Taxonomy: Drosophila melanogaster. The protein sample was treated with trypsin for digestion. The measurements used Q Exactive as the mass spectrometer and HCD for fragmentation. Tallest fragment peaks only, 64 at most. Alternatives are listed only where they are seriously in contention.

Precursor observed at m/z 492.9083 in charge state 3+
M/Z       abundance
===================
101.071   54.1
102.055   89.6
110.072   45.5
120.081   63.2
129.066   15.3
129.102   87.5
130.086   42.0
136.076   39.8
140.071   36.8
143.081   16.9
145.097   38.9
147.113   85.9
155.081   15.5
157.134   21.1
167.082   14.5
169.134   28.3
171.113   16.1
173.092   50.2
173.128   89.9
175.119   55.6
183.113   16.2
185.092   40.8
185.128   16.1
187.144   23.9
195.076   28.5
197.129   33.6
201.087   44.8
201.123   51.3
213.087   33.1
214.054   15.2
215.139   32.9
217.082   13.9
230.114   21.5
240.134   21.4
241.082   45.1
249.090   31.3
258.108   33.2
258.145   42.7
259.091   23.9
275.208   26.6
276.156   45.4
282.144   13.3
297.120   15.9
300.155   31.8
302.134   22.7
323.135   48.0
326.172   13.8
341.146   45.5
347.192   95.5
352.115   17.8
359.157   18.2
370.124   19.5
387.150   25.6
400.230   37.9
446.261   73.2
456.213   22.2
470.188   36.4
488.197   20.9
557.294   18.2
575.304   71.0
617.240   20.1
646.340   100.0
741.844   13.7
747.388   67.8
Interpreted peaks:
* 101.071 = imm(Q)
* 102.055 = a1
* 129.102 = y1-H2O
* 130.086 = y1-NH3
* 147.113 = y1
* 213.087 = b2-H2O
* 258.145 = y2-H2O
* 276.156 = y2
* 282.144 = internal AEV-H2O
* 300.155 = internal AEV
* 302.134 = internal TAE
* 341.146 = b3-H2O
* 347.192 = y3
* 359.157 = b3
* 387.150 = internal QEE
* 446.261 = y4
* 470.188 = b4-H2O
* 488.197 = b4
* 557.294 = y5-H2O
* 575.304 = y5
* 617.240 = b5
* 646.340 = y6
* 747.388 = y7
Sequences that fit:
#1 ETQEELTAEVAEK (prob. 0.99)
Modified residues: none | Molecular formula: C61H101N15O27 | Calculated mass: 1475.6991 Da | Intensity explained: 48% | Backbone bonds with an ion: 10 of 12 | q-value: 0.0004 | Measured neutral mass: 1475.703 Da | Residues whose order the peaks leave open: E1-Q3